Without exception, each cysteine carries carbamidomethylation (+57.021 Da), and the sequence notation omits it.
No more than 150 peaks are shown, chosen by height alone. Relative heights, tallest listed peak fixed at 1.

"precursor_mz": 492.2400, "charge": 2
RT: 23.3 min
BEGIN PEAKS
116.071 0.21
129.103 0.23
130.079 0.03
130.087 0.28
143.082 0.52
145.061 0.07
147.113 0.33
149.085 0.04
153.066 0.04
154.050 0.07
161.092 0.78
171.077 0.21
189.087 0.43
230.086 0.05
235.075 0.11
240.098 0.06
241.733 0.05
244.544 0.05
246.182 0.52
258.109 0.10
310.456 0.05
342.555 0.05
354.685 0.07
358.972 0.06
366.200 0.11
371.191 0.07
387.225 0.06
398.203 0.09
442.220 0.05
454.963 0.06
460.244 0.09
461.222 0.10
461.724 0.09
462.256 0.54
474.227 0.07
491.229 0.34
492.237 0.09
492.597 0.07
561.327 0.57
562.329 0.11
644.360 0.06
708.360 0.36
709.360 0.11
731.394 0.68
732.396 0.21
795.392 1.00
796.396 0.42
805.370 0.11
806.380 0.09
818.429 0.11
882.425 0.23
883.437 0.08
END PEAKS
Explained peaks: 129.103 -> y1-18 | 130.087 -> y1-17 | 147.113 -> y1 | 161.092 -> a2 | 171.077 -> b2-18 | 189.087 -> b2 | 235.075 -> internal SM(ox) | 246.182 -> y2 | 258.109 -> b3-18 | 354.685 -> y6^2 | 366.200 -> y7-64^2 | 398.203 -> y7^2 | 460.244 -> parent-64^2 | 462.256 -> y4 | 492.237 -> parent^2 | 561.327 -> y5 | 562.329 -> y5 isotope | 644.360 -> y6-64 | 708.360 -> y6 | 709.360 -> y6 isotope | 731.394 -> y7-64 | 732.396 -> y7-64 isotope | 795.392 -> y7 | 796.396 -> y7 isotope | 818.429 -> y8-64 | 882.425 -> y8
Proposed sequence: TSSM(ox)VSEVK
How sure: high, 99%
Mods: oxidation on M4 | Calculated monoisotopic mass: 982.4641 Da | Error: +1.4 ppm | Bond coverage: 7 of 8 | Protein match: Tumor necrosis factor receptor superfamily member 19L (RELT, Q969Z4) | Position in protein: 360-368 | Taxon: Homo sapiens | Measured neutral mass: 982.465 Da

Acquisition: Source species: Homo sapiens. The digesting enzyme was trypsin. The spectra were recorded with HCD fragmentation.